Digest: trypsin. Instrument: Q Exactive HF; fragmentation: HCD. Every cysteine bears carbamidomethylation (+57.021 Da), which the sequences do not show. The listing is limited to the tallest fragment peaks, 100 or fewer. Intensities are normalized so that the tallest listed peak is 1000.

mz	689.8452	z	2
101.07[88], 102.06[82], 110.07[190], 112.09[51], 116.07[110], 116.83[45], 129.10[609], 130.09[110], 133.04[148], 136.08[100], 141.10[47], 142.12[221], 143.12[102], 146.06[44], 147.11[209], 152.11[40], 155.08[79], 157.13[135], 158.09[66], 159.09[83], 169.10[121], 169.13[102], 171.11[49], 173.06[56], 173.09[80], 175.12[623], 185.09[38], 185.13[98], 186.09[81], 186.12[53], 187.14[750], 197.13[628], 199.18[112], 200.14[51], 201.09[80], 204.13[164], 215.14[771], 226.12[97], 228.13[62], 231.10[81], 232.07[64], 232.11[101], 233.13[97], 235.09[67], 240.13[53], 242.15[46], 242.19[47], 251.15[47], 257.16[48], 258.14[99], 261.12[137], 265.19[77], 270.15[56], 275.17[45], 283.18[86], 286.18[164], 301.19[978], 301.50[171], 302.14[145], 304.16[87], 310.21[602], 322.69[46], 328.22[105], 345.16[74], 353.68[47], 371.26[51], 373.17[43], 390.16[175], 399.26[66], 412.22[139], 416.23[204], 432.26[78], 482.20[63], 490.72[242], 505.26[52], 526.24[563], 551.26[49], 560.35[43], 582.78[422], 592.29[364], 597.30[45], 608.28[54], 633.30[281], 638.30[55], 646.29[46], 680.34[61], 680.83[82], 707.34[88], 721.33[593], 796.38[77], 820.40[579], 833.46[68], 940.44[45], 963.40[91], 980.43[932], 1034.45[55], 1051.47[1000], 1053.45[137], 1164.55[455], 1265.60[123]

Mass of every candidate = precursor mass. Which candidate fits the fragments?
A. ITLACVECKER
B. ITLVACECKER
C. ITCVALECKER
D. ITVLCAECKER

Candidate A, ITLACVECKER.

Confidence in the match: 99%
Annotation: 175.12: y1+, 304.16: y2+, 432.26: y3+, 592.29: y4+, 721.33: y5+, 820.40: y6+, 980.43: y7+, 490.72: y7++, 1051.47: y8+, 526.24: y8++, 1164.55: y9+, 582.78: y9++, 1265.60: y10+, 633.30: y10++, 215.14: b2+, 328.22: b3+, 399.26: b4+, 158.09: y1-NH3+, 963.40: y7-NH3+, 482.20: y7-NH3++, 1034.45: y8-NH3+, 197.13: b2-H2O+, 310.21: b3-H2O+, 187.14: a2+, 371.26: a4+, 680.83: precursor-H2O++, 157.13: internal-LA-CO, 185.13: internal-LA, 232.07: internal-AC, 240.13: internal-KE-H2O, 258.14: internal-KE, 286.18: internal-TLA, 345.16: internal-LAC, 102.06: imm E, 112.09: imm R-NH3, 133.04: imm C(cam)